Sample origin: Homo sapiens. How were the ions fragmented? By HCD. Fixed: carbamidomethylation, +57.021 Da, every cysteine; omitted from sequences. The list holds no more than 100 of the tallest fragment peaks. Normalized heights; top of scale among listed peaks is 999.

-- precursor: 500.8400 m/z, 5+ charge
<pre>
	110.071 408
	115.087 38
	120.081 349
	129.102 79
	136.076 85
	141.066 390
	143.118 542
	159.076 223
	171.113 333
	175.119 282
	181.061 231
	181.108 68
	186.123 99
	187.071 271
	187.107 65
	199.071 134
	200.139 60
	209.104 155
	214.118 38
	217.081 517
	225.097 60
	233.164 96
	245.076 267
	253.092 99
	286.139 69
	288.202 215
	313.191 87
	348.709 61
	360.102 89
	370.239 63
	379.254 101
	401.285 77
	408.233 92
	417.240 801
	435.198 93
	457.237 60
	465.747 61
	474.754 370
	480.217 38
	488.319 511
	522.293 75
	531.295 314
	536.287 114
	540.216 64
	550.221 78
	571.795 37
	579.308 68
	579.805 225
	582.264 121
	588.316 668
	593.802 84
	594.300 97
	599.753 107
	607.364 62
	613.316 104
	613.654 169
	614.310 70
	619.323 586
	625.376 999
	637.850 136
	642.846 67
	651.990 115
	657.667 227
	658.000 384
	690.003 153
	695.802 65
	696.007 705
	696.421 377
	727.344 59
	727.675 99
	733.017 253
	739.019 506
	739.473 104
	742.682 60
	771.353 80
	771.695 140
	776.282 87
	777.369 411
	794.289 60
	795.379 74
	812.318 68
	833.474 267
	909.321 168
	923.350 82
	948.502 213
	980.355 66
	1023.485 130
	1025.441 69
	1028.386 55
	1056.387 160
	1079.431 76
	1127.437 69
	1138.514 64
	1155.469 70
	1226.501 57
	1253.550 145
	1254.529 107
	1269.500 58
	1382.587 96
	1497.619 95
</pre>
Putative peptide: VADEDDYRDFVNLDHAHSLLR
How sure: 99%
Other possibilities: nothing close
Mods: none
Calculated monoisotopic mass: 2499.1779 Da
Error: -5.7 ppm
Explained intensity: 70%
Backbone bonds with an ion: 17 of 20
Source protein: Programmed cell death protein 2-like (PDCD2L, Q9BRP1)
Location: 192-212
Neutral mass: 2499.164 Da
Marked peaks: 110.071 -> H immonium, 120.081 -> F immonium, 136.076 -> Y immonium, 143.118 -> a2, 159.076 -> internal AD-CO, 171.113 -> b2, 175.119 -> y1, 181.108 -> internal HA-CO, 186.123 -> internal VN-CO, 187.071 -> internal AD, 209.104 -> internal HA, 214.118 -> internal VN, 217.081 -> internal DE-CO, 225.097 -> internal HS, 245.076 -> internal DE, 253.092 -> internal DH, 286.139 -> b3, 288.202 -> y2, 313.191 -> y5++, 348.709 -> y6++, 360.102 -> internal DED, 401.285 -> y3, 408.233 -> y7-H2O++, 417.240 -> y7++, 435.198 -> internal DYR, 465.747 -> y8-H2O++, 474.754 -> y8++, 480.217 -> internal NLDH, 488.319 -> y4, 522.293 -> y9-H2O++, 531.295 -> y9++, 540.216 -> b9++, 550.221 -> internal DDYR, 579.308 -> y10-H2O++, 579.805 -> y10-NH3++, 582.264 -> internal YRDF, 588.316 -> y10++, 607.364 -> y5-H2O, 619.323 -> y15+++, 625.376 -> y5, 637.850 -> y11++, 657.667 -> y16+++, 658.000 -> y16+++ isotope, 696.007 -> y17+++, 739.019 -> y18+++, 777.369 -> y19+++, 833.474 -> y7, 948.502 -> y8, 1079.431 -> b9, 1226.501 -> b10